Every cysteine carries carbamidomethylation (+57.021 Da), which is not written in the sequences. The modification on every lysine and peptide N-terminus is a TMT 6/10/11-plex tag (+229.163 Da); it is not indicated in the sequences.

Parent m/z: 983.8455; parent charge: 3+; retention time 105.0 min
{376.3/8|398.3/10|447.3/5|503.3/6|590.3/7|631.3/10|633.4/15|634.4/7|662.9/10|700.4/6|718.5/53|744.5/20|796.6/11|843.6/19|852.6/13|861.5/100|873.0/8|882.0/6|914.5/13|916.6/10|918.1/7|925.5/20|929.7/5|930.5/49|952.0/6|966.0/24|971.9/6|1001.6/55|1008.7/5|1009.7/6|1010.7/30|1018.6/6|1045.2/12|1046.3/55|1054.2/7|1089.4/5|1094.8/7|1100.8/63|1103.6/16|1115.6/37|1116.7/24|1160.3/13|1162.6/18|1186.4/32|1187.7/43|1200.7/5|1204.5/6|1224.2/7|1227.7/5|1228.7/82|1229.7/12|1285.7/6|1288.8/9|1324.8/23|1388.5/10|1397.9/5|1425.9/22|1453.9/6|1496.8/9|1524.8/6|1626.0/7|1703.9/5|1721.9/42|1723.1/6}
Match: TGTTQPN(deam)GQIPQATHSVSAVLQEAQR [95%]
Molecular formula: C121[13C]4H206N37[15N]O44
Error: -0.3 ppm
Intensity explained: 80%
Backbone bonds with an ion: 18 of 25
Residues whose order the peaks leave open: T1-T4, P6-N7, G8-Q9, P11-Q12, A24-Q25
Fragment assignments:
{376.3/8 "none"|398.3/10 "none"|447.3/5 "none"|503.3/6 "y4+"|590.3/7 "b4+"|631.3/10 "y5+"|633.4/15 "none"|634.4/7 "none"|662.9/10 "y12++"|700.4/6 "b5-H2O+"|718.5/53 "b5+"|744.5/20 "y6+"|796.6/11 "none"|843.6/19 "y7+"|852.6/13 "y16-H2O++"|861.5/100 "y16++"|873.0/8 "b15-H2O++"|882.0/6 "b15++"|914.5/13 "y8+"|916.6/10 "b16-H2O++"|918.1/7 "y17++"|925.5/20 "b16++"|929.7/5 "none"|930.5/49 "b7+"|952.0/6 "none"|966.0/24 "b17-H2O++"|971.9/6 "none"|1001.6/55 "y9+"|1008.7/5 "none"|1009.7/6 "b18-H2O++"|1010.7/30 "y19++"|1018.6/6 "b18++"|1045.2/12 "b19-H2O++"|1046.3/55 "none"|1054.2/7 "b19++"|1089.4/5 "none"|1094.8/7 "b20-H2O++"|1100.8/63 "y10+"|1103.6/16 "b20++"|1115.6/37 "b9+"|1116.7/24 "none"|1160.3/13 "b21++"|1162.6/18 "none"|1186.4/32 "none"|1187.7/43 "y11+"|1200.7/5 "a10+"|1204.5/6 "none"|1224.2/7 "b22++"|1227.7/5 "none"|1228.7/82 "b10+"|1229.7/12 "b10+ 13C"|1285.7/6 "none"|1288.8/9 "b23++"|1324.8/23 "y12+"|1388.5/10 "b25++"|1397.9/5 "none"|1425.9/22 "y13+"|1453.9/6 "b12+"|1496.8/9 "y14+"|1524.8/6 "b13+"|1626.0/7 "b14+"|1703.9/5 "y16-H2O+"|1721.9/42 "y16+"|1723.1/6 "y16+ 13C"}

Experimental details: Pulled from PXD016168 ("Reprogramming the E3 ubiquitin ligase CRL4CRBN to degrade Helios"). The sample under study is from Homo sapiens. Sample conditions: run type: fraction series; strain: Jurkat; material: cells; health: T-cell acute lymphoblastic leukemia cell line; time: 4 hours; tmt channels: vehicle (DMSO) x3, ALV1 1 µM, ALV2 1 µM; fraction: 16. The digest was prepared with trypsin. Spectra were recorded on Orbitrap Fusion Lumos using CID fragmentation. Fragment masses are of low resolution, good to about 0.5 m/z.